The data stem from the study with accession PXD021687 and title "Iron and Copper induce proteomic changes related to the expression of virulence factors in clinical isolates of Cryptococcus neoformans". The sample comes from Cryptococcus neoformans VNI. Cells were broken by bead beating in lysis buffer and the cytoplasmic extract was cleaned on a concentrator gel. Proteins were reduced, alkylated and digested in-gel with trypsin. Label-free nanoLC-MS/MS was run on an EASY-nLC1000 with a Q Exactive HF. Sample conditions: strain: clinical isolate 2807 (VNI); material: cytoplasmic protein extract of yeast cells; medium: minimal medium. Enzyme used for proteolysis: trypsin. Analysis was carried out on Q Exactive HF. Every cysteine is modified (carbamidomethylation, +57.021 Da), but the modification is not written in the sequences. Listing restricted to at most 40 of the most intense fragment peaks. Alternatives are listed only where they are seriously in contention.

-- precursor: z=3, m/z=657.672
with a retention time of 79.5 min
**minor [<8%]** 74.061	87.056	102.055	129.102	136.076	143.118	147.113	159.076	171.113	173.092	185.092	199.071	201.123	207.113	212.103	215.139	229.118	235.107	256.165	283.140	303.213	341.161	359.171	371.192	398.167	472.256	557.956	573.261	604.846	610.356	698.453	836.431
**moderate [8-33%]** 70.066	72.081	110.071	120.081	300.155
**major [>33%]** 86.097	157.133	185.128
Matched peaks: -
Matches: unidentified